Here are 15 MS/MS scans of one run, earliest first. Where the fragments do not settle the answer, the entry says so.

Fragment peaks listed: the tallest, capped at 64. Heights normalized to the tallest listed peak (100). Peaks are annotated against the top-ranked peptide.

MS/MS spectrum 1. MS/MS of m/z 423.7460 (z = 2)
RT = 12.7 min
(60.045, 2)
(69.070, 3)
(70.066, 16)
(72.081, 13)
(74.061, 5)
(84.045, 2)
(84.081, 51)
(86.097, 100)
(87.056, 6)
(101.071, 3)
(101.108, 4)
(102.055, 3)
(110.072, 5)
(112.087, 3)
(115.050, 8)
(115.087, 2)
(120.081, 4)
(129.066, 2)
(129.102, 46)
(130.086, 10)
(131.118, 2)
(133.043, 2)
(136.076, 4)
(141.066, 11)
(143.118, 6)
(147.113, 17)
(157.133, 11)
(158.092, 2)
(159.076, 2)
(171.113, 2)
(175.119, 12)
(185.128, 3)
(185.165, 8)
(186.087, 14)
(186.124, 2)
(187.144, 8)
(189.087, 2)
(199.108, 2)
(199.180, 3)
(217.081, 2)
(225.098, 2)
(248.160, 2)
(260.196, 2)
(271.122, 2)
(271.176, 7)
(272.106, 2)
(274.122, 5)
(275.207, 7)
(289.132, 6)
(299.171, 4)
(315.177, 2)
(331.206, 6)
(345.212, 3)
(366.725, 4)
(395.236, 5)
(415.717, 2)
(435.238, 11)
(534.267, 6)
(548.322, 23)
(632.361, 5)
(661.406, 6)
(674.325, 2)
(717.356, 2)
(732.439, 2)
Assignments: 147.113 y1, 275.207 y2, 435.238 y3, 548.322 y4, 661.406 y5, 331.206 y5++, 732.439 y6, 366.725 y6++, 395.236 y7++, 115.050 b2, 186.087 b3, 299.171 b4, 129.102 y1-H2O, 130.086 y1-NH3, 87.056 a2, 158.092 a3, 271.176 a4, 101.071 internal-GA-CO, 129.066 internal-GA, 157.133 internal-AI-CO, 185.128 internal-AI, 274.122 internal-LC[Carbamidomethyl], 289.132 internal-C[Carbamidomethyl]K, 84.081 imm K-NH3, 86.097 imm L/I, 101.108 imm K, 133.043 imm C(cam)
Sequence: GGAILC[Carbamidomethyl]KK
Probability correct: 98%
Next best: none

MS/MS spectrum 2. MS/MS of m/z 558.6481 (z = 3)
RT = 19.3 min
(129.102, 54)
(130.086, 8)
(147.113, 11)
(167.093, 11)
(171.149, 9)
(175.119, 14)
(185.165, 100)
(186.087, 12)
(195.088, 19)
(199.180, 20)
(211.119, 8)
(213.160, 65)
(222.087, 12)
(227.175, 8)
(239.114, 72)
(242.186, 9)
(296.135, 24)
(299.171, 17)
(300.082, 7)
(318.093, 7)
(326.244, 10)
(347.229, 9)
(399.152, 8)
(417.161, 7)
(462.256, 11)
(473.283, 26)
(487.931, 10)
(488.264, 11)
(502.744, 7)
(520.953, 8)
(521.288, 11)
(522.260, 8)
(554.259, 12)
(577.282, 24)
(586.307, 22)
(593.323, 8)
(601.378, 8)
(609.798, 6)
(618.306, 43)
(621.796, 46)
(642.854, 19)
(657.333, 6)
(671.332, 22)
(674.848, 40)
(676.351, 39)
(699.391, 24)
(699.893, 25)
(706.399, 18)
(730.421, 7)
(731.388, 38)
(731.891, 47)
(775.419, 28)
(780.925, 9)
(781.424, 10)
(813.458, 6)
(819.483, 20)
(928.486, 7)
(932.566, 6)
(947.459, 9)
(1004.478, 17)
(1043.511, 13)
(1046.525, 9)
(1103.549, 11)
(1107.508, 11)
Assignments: 175.119 y1, 473.283 y4, 601.378 y5, 730.421 y6, 1107.508 y9, 554.259 y9++, 618.306 y10++, 674.848 y11++, 731.388 y12++, 487.931 y12+++, 780.925 y13++, 520.953 y13+++, 213.160 b2, 326.244 b3, 813.458 y7-CH4SO, 928.486 y8-CH4SO, 1043.511 y9-CH4SO, 522.260 y9-CH4SO++, 586.307 y10-CH4SO++, 609.798 y10-NH3++, 642.854 y11-CH4SO++, 699.391 y12-CH4SO++, 185.165 a2, 488.264 y12+++ iso1, 521.288 y13+++ iso1, 699.893 y12-CH4SO++ iso1, 731.891 y12++ iso1, 781.424 y13++ iso1
Sequence: IVILKDDM[Oxidation]EKGIQR
Probability correct: 99%
Next best: none
Probably co-isolated: NAIIISPHPR, 2+, precursor 559.33. Ions: 186.087 b2, 299.171 b3, 706.399 y6, 819.483 y7, 932.566 y8

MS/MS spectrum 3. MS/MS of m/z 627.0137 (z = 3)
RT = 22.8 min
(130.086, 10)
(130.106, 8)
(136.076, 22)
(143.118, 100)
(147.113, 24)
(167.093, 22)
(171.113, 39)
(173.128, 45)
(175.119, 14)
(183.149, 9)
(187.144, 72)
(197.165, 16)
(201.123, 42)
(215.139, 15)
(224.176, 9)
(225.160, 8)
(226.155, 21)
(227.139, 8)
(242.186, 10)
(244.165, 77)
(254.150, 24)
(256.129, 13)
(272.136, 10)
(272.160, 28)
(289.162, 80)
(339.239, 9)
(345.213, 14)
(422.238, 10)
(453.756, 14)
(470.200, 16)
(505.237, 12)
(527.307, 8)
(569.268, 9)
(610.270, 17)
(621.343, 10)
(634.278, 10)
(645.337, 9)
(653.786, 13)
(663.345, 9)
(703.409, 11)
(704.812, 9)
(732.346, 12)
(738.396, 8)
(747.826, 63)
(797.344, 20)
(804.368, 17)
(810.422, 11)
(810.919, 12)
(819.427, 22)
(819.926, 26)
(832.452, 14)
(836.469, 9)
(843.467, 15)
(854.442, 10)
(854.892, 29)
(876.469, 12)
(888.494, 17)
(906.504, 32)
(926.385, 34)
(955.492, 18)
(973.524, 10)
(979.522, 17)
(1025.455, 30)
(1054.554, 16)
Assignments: 147.113 y1, 244.165 y2, 345.213 y3, 906.504 y8, 453.756 y8++, 819.427 y14++, 242.186 b2, 836.469 b7, 973.524 b8, 130.086 y1-NH3, 226.155 y2-H2O, 227.139 y2-NH3, 888.494 y8-H2O, 810.422 y14-H2O++, 810.919 y14-NH3++, 224.176 b2-H2O, 225.160 b2-NH3, 621.343 precursor-NH3+++, 663.345 internal-PEVVHT, 136.076 imm Y, 819.926 y14++ iso1
Sequence: KLYGVQFHPEVVHTPK
Probability correct: 90%
Next best: none

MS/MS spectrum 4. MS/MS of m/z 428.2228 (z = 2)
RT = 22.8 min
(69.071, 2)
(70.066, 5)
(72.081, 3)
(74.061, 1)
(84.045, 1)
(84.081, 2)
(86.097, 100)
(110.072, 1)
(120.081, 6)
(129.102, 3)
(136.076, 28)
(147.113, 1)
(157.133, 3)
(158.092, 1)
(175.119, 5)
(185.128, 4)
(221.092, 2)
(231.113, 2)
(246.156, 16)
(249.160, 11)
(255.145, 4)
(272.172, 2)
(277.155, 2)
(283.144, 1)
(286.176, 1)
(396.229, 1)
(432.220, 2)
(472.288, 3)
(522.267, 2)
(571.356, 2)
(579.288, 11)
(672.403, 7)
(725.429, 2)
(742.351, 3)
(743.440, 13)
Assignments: 175.119 y1, 246.156 y2, 432.220 y4, 579.288 y5, 742.351 y6, 277.155 b2, 158.092 y1-NH3, 249.160 a2, 396.229 a3, 86.097 imm L/I, 120.081 imm F, 136.076 imm Y
Sequence: IYFADAR
Probability correct: 80%
Next best: none

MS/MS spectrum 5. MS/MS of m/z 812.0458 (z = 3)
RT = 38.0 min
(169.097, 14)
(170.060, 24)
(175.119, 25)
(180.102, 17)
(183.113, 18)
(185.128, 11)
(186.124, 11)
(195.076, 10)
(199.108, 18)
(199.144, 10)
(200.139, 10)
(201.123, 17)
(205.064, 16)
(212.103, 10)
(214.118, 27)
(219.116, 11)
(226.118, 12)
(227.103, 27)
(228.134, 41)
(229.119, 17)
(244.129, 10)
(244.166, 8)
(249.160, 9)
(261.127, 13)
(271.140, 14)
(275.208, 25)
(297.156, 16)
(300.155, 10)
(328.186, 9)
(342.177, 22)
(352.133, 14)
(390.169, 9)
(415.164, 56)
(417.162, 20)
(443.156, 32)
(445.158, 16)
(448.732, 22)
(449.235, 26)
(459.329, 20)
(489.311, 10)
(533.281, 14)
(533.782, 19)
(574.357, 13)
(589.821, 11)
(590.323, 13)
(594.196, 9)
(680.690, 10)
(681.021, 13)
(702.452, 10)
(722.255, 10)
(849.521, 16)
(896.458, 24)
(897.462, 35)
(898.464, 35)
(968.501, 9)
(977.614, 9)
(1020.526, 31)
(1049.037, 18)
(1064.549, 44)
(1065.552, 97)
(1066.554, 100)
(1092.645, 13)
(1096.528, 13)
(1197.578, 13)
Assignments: no ion series assigned
Sequence: no confident match

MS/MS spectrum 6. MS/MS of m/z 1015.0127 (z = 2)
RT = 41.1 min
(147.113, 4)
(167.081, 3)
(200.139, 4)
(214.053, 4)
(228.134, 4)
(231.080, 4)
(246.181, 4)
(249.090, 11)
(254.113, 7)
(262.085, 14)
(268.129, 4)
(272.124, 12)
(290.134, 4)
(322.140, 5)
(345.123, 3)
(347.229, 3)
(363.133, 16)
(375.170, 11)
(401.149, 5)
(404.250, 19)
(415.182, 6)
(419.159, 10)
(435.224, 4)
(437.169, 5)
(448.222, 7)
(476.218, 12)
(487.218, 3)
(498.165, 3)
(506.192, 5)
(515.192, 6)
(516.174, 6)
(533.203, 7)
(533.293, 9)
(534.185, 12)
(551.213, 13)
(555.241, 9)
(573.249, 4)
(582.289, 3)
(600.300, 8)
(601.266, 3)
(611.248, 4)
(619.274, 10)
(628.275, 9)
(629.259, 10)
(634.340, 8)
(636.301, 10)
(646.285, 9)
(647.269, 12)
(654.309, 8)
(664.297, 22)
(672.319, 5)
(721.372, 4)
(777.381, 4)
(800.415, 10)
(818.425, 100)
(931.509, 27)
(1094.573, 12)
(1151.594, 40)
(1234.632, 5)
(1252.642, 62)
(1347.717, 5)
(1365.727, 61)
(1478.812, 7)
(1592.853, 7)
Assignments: 147.113 y1, 246.181 y2, 347.229 y3, 404.250 y4, 533.293 y5, 634.340 y6, 721.372 y7, 818.425 y8, 931.509 y9, 1094.573 y10, 1151.594 y11, 1252.642 y12, 1365.727 y13, 1478.812 y14, 1592.853 y15, 290.134 b3, 437.169 b4, 551.213 b5, 664.297 b6, 777.381 b7, 800.415 y8-H2O, 1234.632 y12-H2O, 1347.717 y13-H2O, 272.124 b3-H2O, 419.159 b4-H2O, 487.218 b5-CH4SO, 533.203 b5-H2O, 534.185 b5-NH3, 600.300 b6-CH4SO, 646.285 b6-H2O, 647.269 b6-NH3, 636.301 a6, 200.139 internal-NI-CO, 228.134 internal-NI, 231.080 internal-TM[Oxidation]-H2O, 249.090 internal-TM[Oxidation], 262.085 internal-M[Oxidation]N, 322.140 internal-TGY, 345.123 internal-TM[Oxidation]N-H2O, 363.133 internal-TM[Oxidation]N, 375.170 internal-M[Oxidation]NI, 415.182 internal-PSTE, 435.224 internal-ITGY, 476.218 internal-TM[Oxidation]NI, 573.249 internal-PSTEGT
Sequence: STTM[Oxidation]NIITGYLPSTEGTVK
Probability correct: 99%
Next best: none

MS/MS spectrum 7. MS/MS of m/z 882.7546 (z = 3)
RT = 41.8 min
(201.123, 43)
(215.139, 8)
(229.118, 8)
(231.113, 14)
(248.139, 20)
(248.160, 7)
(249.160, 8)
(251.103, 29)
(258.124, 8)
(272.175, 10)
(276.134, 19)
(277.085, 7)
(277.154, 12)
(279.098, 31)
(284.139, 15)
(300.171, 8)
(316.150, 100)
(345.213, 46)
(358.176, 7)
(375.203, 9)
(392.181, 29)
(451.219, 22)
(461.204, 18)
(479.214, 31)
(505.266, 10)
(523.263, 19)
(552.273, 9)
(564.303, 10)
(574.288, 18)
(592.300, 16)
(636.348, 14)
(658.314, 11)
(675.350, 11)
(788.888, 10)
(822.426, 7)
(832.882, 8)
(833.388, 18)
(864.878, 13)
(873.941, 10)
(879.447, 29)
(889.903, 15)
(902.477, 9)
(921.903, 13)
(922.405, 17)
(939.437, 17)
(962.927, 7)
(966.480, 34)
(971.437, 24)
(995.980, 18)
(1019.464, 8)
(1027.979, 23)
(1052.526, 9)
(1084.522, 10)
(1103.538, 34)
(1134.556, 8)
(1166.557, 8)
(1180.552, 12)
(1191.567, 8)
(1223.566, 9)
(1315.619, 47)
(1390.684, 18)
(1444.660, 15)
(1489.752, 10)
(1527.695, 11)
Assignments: 523.263 y4, 636.348 y5, 822.426 y6, 879.447 y7, 966.480 y8, 1103.538 y9, 552.273 y9++, 1315.619 y11, 658.314 y11++, 1444.660 y12, 864.878 y14++, 921.903 y15++, 971.437 y16++, 1027.979 y17++, 1084.522 y18++, 1223.566 y20++, 201.123 b2, 316.150 b3, 479.214 b4, 592.300 b5, 1527.695 y13-CH4SO, 832.882 y14-CH4SO++, 889.903 y15-CH4SO++, 939.437 y16-CH4SO++, 962.927 y16-NH3++, 995.980 y17-CH4SO++, 1019.464 y17-NH3++, 1052.526 y18-CH4SO++, 1191.567 y20-CH4SO++, 461.204 b4-H2O, 574.288 b5-H2O, 451.219 a4, 564.303 a5, 229.118 internal-ID, 249.160 internal-YL-CO, 251.103 internal-DY-CO, 272.175 internal-WI-CO, 277.085 internal-M[Oxidation]E, 277.154 internal-YL, 279.098 internal-DY, 300.171 internal-WI, 392.181 internal-IDY, 505.266 internal-IDYL, 922.405 y15++ iso1
Sequence: SIDYLIVNHM[Oxidation]EPDHSGWISNFR
Probability correct: 99%
Next best: none

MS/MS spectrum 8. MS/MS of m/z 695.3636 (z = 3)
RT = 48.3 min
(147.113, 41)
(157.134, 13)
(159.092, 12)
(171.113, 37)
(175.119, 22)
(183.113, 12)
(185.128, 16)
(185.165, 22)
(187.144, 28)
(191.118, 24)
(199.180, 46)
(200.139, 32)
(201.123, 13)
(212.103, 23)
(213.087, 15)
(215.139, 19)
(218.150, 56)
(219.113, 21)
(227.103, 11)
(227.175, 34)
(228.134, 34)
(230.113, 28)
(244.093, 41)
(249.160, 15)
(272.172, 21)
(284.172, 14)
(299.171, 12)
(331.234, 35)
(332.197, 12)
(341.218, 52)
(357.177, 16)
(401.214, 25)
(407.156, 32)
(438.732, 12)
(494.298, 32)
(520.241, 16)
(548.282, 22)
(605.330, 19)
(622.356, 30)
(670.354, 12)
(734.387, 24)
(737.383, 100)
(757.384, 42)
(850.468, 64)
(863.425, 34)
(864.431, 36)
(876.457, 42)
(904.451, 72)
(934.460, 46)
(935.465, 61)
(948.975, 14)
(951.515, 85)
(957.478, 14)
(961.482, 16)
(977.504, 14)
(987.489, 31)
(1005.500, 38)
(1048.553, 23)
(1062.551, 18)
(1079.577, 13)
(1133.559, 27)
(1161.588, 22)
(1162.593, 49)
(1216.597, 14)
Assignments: 147.113 y1, 218.150 y2, 850.468 y8, 1079.577 y11, 227.175 b2, 341.218 b3, 876.457 b7, 438.732 b7++, 1005.500 b8, 200.139 y2-H2O, 201.123 y2-NH3, 1062.551 y11-NH3, 863.425 y16-H2O++, 987.489 b8-H2O, 1216.597 b11-H2O, 199.180 a2, 977.504 a8, 212.103 internal-SAA-H2O, 230.113 internal-SAA, 357.177 internal-LNE
Sequence: LLNERYSESAAALSLM[Oxidation]TAK
Probability correct: 85%
Next best: none

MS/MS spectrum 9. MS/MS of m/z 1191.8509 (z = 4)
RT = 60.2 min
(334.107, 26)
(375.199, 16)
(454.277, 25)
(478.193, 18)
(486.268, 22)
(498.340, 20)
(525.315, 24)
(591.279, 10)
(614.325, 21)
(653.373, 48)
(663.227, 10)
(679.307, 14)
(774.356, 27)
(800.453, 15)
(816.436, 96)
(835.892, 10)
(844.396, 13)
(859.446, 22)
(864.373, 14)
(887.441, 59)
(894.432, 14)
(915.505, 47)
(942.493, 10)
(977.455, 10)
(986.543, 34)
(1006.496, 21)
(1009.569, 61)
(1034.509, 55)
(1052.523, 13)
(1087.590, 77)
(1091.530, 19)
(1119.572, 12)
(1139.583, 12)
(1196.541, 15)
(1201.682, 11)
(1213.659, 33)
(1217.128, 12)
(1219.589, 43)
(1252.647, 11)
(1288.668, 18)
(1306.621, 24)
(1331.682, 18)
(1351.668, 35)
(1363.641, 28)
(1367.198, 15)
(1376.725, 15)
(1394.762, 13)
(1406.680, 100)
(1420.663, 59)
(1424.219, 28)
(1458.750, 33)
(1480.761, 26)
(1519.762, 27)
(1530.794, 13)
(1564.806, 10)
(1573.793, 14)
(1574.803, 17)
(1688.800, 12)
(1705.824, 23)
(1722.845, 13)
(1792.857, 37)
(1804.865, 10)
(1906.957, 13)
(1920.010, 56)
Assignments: no ion series assigned
Sequence: no confident match

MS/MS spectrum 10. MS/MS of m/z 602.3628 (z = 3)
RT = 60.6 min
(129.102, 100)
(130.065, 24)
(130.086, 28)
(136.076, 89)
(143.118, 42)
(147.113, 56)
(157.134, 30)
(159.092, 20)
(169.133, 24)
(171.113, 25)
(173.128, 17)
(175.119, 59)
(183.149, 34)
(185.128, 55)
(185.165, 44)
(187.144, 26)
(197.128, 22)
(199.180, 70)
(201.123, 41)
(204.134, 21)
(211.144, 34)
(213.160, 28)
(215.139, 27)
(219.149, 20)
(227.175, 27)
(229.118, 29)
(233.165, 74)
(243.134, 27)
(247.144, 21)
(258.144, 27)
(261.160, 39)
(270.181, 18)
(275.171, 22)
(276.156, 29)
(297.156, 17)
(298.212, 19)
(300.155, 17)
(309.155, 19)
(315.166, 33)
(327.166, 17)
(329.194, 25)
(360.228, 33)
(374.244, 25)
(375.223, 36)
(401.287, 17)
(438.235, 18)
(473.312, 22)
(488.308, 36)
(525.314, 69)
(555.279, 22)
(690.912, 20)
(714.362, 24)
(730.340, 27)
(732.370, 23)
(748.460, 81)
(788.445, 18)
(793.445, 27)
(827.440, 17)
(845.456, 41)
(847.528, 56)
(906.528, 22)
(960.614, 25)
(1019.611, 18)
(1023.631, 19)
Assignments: 147.113 y1, 276.156 y2, 375.223 y3, 488.308 y4, 748.460 y6, 847.528 y7, 960.614 y8, 732.370 b7, 845.456 b8, 129.102 y1-H2O, 130.086 y1-NH3, 258.144 y2-H2O, 297.156 b3-NH3, 714.362 b7-H2O, 827.440 b8-H2O, 360.228 internal-IVF, 374.244 internal-FLL, 473.312 internal-IIVF
Sequence: AKNM[Oxidation]LGTIIVFLLVEK
Probability correct: 98%
Next best: none

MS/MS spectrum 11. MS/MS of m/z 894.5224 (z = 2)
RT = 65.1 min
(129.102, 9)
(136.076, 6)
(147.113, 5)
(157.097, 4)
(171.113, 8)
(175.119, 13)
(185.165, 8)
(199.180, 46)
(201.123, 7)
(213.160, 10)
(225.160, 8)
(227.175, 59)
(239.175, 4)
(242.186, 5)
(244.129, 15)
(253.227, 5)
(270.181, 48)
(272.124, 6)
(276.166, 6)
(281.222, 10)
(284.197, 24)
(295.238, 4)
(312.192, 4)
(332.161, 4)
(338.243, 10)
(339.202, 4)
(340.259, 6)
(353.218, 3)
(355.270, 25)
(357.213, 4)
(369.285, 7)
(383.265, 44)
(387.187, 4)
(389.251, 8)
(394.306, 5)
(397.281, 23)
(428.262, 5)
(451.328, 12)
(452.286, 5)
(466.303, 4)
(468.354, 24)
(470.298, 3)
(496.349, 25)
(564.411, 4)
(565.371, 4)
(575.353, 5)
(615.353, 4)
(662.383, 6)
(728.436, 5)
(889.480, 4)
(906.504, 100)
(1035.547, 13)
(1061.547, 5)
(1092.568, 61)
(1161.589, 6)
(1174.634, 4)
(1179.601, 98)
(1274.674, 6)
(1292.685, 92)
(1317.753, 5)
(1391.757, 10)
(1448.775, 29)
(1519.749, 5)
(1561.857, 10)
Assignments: no ion series assigned
Sequence: not identified

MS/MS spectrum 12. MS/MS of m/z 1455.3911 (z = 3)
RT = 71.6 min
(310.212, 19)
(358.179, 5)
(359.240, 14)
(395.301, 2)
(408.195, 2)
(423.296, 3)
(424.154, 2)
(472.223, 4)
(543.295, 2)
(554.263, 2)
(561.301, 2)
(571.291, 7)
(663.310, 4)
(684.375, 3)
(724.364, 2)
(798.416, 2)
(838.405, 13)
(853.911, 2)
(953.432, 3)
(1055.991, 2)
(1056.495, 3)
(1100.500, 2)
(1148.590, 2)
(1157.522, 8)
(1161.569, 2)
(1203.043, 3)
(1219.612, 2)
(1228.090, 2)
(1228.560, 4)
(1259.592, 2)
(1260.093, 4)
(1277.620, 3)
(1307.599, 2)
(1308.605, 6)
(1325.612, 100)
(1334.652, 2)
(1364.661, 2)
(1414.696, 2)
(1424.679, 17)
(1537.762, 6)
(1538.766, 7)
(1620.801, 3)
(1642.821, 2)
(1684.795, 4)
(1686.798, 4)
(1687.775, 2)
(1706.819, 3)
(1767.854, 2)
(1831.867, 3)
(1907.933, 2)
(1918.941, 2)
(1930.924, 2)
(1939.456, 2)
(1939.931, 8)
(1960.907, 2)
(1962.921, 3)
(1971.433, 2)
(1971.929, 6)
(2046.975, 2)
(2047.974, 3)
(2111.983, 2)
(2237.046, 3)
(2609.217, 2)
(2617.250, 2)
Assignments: 359.240 y3, 561.301 y5, 724.364 y6, 838.405 y7, 953.432 y8, 1100.500 y9, 1157.522 y10, 1228.560 y11, 1325.612 y12, 663.310 y12++, 1424.679 y13, 1537.762 y14, 1684.795 y15, 1831.867 y16, 1960.907 y17, 1971.433 y36++, 310.212 b3, 423.296 b4, 1307.599 y12-H2O, 1620.801 y15-CH4SO, 1962.921 y36-NH3++, 395.301 a4, 358.179 internal-PLM[Oxidation], 408.195 internal-FM[Oxidation]I, 424.154 internal-EFM[Oxidation], 472.223 internal-PLM[Oxidation]N, 571.291 internal-PLM[Oxidation]NV, 684.375 internal-PLM[Oxidation]NVI, 1538.766 y14 iso1, 1971.929 y36++ iso1
Sequence: VLPIPLM[Oxidation]NVINGGVHADSGLDFQEFM[Oxidation]IVPAGFDNYSDALR
Probability correct: 90%
Next best: none

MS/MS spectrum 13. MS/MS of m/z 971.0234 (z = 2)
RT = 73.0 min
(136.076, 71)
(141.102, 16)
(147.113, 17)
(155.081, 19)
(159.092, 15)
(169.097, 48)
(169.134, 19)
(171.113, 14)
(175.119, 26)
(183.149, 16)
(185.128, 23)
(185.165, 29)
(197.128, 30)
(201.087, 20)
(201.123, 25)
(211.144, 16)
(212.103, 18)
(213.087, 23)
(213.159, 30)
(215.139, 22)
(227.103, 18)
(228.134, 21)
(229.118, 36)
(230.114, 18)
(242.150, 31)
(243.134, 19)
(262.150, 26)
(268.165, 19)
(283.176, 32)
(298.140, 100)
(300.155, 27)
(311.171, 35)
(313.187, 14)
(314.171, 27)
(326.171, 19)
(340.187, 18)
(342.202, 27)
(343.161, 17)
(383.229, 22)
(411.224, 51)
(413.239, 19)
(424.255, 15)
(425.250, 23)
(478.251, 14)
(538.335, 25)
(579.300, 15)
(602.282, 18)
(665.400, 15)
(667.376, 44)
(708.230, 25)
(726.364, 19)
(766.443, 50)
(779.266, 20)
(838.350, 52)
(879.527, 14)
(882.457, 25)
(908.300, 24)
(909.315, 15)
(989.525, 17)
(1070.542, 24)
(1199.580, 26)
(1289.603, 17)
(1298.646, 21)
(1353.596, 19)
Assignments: no ion series assigned
Sequence: no confident match

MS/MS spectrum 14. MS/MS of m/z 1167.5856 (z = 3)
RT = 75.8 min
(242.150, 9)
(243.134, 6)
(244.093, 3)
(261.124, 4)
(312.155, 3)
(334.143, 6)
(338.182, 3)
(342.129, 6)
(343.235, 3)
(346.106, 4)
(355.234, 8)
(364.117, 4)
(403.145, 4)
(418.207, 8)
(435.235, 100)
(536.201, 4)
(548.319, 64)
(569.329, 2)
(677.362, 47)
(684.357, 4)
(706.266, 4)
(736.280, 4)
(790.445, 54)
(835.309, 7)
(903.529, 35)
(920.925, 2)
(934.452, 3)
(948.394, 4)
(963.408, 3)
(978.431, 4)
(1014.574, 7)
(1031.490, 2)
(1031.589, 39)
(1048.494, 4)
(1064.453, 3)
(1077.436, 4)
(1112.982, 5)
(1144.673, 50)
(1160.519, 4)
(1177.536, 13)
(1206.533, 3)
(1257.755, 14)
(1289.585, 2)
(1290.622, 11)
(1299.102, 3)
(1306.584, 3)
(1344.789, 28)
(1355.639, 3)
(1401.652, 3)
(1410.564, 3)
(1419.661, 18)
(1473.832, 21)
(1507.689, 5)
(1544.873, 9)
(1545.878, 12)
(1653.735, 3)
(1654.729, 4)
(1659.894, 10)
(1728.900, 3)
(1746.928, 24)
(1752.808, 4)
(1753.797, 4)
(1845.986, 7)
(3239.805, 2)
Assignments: no ion series assigned
Sequence: unassigned

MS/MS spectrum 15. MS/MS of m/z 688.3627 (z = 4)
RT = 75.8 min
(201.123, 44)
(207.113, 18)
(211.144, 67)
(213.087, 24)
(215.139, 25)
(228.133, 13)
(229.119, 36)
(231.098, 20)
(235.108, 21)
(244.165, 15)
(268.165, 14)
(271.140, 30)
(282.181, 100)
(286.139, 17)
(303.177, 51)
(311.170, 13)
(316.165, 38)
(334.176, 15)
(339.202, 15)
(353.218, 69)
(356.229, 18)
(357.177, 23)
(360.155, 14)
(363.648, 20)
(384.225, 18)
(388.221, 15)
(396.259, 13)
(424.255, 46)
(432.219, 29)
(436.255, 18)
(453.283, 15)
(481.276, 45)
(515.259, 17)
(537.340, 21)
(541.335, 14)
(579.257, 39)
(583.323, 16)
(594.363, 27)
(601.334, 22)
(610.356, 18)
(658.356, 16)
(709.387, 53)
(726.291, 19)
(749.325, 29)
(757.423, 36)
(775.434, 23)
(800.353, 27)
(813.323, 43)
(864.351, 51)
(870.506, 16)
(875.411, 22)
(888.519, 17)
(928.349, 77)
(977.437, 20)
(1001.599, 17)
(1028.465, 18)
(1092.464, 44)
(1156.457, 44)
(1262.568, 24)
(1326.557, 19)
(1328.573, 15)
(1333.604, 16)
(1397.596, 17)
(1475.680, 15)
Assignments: no ion series assigned
Sequence: unknown

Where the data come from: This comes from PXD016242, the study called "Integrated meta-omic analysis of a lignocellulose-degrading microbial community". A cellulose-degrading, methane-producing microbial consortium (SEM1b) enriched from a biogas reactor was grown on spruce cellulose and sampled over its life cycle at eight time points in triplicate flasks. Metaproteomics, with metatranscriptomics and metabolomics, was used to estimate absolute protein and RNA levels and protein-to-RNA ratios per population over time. Conditions of this sample: organism: SEM1b microbial consortium (Ruminiclostridium thermocellum, Coprothermobacter proteolyticus, Methanothermobacter thermautotrophicus and others); material: cells from culture; medium: spruce cellulose medium; time: 23 h. The proteins were cleaved with trypsin. Spectra were acquired by HCD fragmentation; the instrument was Q Exactive.